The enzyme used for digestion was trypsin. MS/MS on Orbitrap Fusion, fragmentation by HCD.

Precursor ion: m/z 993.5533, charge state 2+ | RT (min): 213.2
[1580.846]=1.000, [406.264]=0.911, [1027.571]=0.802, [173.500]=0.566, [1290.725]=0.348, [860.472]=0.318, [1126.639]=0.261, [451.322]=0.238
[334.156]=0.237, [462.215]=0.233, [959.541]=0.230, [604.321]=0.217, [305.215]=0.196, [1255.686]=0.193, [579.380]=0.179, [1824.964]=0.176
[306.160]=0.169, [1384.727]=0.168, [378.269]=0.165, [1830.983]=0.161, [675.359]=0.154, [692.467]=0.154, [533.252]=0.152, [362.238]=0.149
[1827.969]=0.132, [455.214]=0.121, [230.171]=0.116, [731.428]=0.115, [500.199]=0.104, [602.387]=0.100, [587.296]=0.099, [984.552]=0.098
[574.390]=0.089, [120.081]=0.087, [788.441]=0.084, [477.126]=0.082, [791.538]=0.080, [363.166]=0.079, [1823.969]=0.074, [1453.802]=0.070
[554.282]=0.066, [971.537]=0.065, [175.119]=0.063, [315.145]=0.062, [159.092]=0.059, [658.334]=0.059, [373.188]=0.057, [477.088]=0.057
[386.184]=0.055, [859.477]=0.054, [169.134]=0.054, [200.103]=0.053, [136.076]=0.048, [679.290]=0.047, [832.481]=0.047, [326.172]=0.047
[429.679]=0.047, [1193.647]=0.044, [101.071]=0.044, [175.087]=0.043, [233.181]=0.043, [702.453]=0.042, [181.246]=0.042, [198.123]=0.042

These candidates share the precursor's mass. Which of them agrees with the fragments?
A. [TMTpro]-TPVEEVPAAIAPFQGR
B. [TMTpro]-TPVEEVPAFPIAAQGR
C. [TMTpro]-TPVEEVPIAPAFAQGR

The answer is [TMTpro]-TPVEEVPAAIAPFQGR, option A. b and y ions that find a matching peak: 15 for A, 12 for B and 11 for C.

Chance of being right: 99%
Annotated peaks:
175.119 → y1
604.321 → y5
675.359 → y6
788.441 → y7
859.477 → y8
1027.571 → y10
1126.639 → y11
1255.686 → y12
1384.727 → y13
1580.846 → y15
406.264 → b1
602.387 → b3
731.428 → b4
860.472 → b5
959.541 → b6
587.296 → y5-NH3
658.334 → y6-NH3
378.269 → a1
574.390 → a3
832.481 → a5
984.552 → precursor-H2O 2+
326.172 → PVE internal
373.188 → PFQ internal
455.214 → PVEE internal
554.282 → PVEEV internal
101.071 → imm. Q
120.081 → imm. F
305.215 → tag ion